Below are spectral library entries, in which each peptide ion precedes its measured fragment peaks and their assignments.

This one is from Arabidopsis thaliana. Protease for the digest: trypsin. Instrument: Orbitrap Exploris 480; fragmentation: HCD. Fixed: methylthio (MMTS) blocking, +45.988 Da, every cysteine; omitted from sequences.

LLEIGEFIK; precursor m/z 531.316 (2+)
120.081 32 imm(F)
129.103 29 y1-H2O
130.066 5
130.087 9 y1-NH3
133.193 5
136.076 32
147.113 24 y1
169.097 6
173.129 5
187.072 10 internal-GE
197.129 8
199.181 100 a2
215.140 9 internal-LE-CO
227.176 39 b2
227.296 41
240.135 11
243.135 13 internal-LE
249.161 13
260.197 9 y2
267.337 4
308.229 4
334.141 17 internal-GEF
356.219 13 b3
407.267 7 y3
411.189 6
422.700 5
429.199 8 internal-EIGE
447.224 6 internal-IGEF
499.325 16
544.219 5
576.269 9
585.157 5
593.329 25 y5
601.349 5
683.849 6
697.079 5
706.412 31 y6
817.449 17 y7-H2O
835.459 61 y7
948.543 16 y8
Estimated confidence: 99%

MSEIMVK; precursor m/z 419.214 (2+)
120.081 4
129.103 31 y1-H2O
130.087 15 y1-NH3
131.082 14
131.118 16
136.076 6
140.071 11
143.118 12
146.064 23
147.113 34 y1
157.061 53
157.134 3
171.077 4
171.113 9
173.129 8
175.072 33
175.120 8
183.114 4
183.150 15
184.108 14
185.093 14
189.088 4
191.086 30 a2
199.109 4
201.070 5 b2-H2O
201.124 31
202.118 6
203.067 33
203.122 6
211.145 11
212.103 10
213.088 6
215.140 3
217.083 20
219.080 8 b2
225.124 8
226.156 3
227.302 8
228.171 4 y2-H2O
229.119 5
230.114 8
239.151 6
242.151 24
243.135 10
244.167 10
245.133 9
246.182 31 y2
256.178 4
264.135 4
270.146 7
292.130 3
298.141 4
312.156 5 internal-SEI-H2O
315.167 4
316.151 9
330.114 5 b3-H2O
330.167 53 internal-SEI
340.152 4
343.199 4
348.122 5 b3
355.241 36
371.242 4
374.176 8 internal-EIM
377.223 29 y3
383.240 5
385.211 3
400.268 16
405.764 6
406.266 7
428.262 8
433.213 6 a4
443.197 5 b4-H2O
451.783 4
452.278 7
460.789 6
461.208 26 b4
461.286 9
466.315 10
484.324 5
490.307 22 y4
499.336 42
532.281 3
553.276 4
560.276 5
567.364 3
573.311 4
581.378 9
593.257 4
601.344 5 y5-H2O
612.421 38
619.350 21 y5
666.361 6
667.391 4
688.371 4 y6-H2O
692.448 6
706.382 100 y6
709.474 98
716.365 5
766.497 7
810.521 21
Estimated confidence: 99%

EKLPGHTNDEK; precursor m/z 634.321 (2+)
129.103 45 y1-H2O
147.113 13 y1
171.860 6
177.796 6
185.656 7
191.898 6
227.296 50
240.135 49 b2-H2O
258.146 18 b2
270.182 13
312.670 8
335.208 7
353.220 21 b3-H2O
371.230 46 b3
391.186 7 y3
398.836 6
440.202 8 y8-H2O++
449.206 10 y8++
601.775 10
606.275 15 y5
622.258 10 internal-PGHTND
625.314 9 parent-H2O++
647.661 7
743.338 11 y6
800.353 8 y7
879.402 9 y8-H2O
897.407 100 y8
974.461 7 b9-H2O
992.484 9 b9
1010.498 14 y9
Estimated confidence: 90%